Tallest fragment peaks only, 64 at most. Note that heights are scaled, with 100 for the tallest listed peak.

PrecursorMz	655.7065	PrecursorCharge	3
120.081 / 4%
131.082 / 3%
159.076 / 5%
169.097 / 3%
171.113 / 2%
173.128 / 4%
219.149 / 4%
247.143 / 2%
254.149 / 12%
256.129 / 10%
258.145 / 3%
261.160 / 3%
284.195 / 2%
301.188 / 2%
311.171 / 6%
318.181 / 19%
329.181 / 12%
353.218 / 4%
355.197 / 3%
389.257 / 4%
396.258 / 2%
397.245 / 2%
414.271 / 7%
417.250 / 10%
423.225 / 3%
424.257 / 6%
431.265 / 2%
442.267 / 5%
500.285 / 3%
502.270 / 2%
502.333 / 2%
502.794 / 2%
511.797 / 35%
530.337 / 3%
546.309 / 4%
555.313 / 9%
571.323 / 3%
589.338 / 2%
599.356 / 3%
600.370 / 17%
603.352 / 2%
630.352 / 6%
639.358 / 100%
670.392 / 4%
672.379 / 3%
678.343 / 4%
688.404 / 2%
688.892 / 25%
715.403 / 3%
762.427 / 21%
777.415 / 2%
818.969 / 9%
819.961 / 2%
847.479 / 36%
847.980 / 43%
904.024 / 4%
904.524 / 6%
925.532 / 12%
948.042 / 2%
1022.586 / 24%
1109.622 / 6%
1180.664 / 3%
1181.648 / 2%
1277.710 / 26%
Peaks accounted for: 639.358 y12++, 847.980 y16++ isotope, 847.479 y16++, 511.797 y9++, 1277.710 y12, 688.892 y13++, 1022.586 y9, 762.427 y14++, 318.181 GLF internal, 600.370 y5, 329.181 b4, 254.149 b3-H2O, 925.532 y8, 256.129 PAS internal, 417.250 GLFV internal, 555.313 y10++, 818.969 y15++, 414.271 a5, 904.524 y17++ isotope, 630.352 y12-H2O++, 1109.622 y10, 311.171 b4-H2O, 424.257 b5-H2O, 159.076 b2, 442.267 b5, 546.309 y10-H2O++, 904.024 y17++, 120.081 F immonium, 219.149 FV-CO internal, 670.392 b7-H2O, 261.160 LF internal, 258.145 EK internal, 571.323 b6-H2O, 1180.664 y11, 169.097 PA internal, 423.225 PPLD internal, 131.082 a2, 715.403 y6, 355.197 PEK internal, 688.404 b7, 284.195 IGL internal, 171.113 IG internal, 247.143 FV internal, 589.338 b6, 301.188 a4, 502.794 y9-H2O++, 431.265 IGLF internal
Peptide: ASIGLFVPASPPLDPEKVK
Certainty: 99%
PTMs: none | Calculated mass: 1964.0983 Da | Precursor mass error: -0.3 ppm | Observed mass: 1964.098 Da | Residues the ladder does not order: A1-S2, P12-L13, P15-K19

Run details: Recorded for this sample: run type: standard. Method used for fragmentation: HCD. The sample consists of synthetic peptides.